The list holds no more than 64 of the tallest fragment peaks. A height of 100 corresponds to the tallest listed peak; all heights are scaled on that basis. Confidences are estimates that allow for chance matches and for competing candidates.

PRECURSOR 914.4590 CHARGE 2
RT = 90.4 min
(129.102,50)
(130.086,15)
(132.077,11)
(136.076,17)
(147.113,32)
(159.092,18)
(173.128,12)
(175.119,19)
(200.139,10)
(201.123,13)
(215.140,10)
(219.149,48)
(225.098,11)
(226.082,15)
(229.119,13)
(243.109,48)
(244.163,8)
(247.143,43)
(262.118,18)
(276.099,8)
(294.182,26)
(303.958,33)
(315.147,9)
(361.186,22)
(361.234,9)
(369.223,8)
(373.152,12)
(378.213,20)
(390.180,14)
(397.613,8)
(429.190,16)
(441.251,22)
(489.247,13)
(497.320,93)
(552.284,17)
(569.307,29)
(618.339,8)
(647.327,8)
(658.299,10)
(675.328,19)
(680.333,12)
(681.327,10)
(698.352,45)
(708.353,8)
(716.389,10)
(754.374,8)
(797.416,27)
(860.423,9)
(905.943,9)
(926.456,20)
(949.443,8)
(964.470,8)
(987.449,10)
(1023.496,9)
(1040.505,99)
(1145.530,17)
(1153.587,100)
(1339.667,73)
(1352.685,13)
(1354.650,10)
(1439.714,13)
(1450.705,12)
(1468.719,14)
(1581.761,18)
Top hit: VFNQWLNEVEQFFK (very high)
Molecular formula: C88H122N20O23
Precursor mass error: +2.3 ppm
Matched intensity: 68%
From protein: Dystrophin (Dmd, P11531)
Location: 2117-2130
Organism: Mus musculus
Stretches of unproven order: V1-F2
Explained peaks: y1-H2O = 129.102, y1-NH3 = 130.086, y1 = 147.113, W immonium = 159.092, int EV-CO = 201.123, a2 = 219.149, int EV = 229.119, int NQ = 243.109, b2 = 247.143, int FN = 262.118, y2 = 294.182, int QW = 315.147, b3 = 361.186, int FNQ = 390.180, int NQW = 429.190, y3 = 441.251, b4 = 489.247, y4-NH3 = 552.284, y4 = 569.307, a5 = 647.327, b5-NH3 = 658.299, b5 = 675.328, y5-H2O = 680.333, y5-NH3 = 681.327, y5 = 698.352, y6 = 797.416, parent-NH3++ = 905.943, y7 = 926.456, y8-NH3 = 1023.496, y8 = 1040.505, y9 = 1153.587, y10 = 1339.667, y11-NH3 = 1450.705, y12 = 1581.761

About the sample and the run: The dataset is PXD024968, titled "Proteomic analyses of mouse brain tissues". Taxonomy: Mus musculus. Enzyme: trypsin. MS/MS on Q Exactive HF, fragmentation by HCD.